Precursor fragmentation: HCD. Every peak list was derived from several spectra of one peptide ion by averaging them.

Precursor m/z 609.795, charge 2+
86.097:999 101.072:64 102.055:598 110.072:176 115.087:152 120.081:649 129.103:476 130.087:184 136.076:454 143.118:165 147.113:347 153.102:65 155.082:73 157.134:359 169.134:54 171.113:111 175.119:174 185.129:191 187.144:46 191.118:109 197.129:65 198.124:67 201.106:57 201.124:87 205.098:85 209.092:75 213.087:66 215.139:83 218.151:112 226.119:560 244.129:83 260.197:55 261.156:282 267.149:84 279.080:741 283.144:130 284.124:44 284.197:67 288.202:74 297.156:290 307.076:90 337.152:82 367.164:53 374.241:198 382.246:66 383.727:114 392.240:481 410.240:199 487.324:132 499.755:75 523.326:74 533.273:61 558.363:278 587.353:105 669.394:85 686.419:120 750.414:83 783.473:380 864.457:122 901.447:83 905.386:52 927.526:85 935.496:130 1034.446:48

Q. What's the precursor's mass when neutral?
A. 1217.575 Da, which is the difference m/z − 1.00728 multiplied by 2.

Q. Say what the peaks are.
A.
ion	m/z
y_1 +K	147.113
y_2 +N	261.156
y_3 +L	374.241
y_4 +L	487.324
y_5 +A	558.363
y_6 +Q	686.419
y_7 +P	783.473
y_7++	392.240
b_2 +C[+39.9949]Y	307.076
y_1-H2O	129.103
y_1-NH3	130.087
y_2-NH3	244.129
y_6-NH3	669.394
y_7-NH3++	383.727
a_2	279.080
internal AL-CO	157.134
internal AL	185.129
internal PQ-CO	198.124
internal PQ	226.119
internal PQA	297.156
internal PQAL	410.240
internal PQALL	523.326
imm L/I	86.097
imm Q	101.072
imm E	102.055
imm Y	136.076

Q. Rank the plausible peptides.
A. {"C[+39.9949]YEPQALLNK": "99%"}

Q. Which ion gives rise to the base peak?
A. Identity of m/z 86.097: imm L/I - the immonium ion of leucine or isoleucine.

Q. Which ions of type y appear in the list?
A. y1, y2, y3, y4, y5, y6 and y7.

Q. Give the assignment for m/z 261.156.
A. The ion at m/z 261.156 is y_2, corresponding to the last 2 residues (NK), charge 1+.

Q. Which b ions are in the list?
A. b2.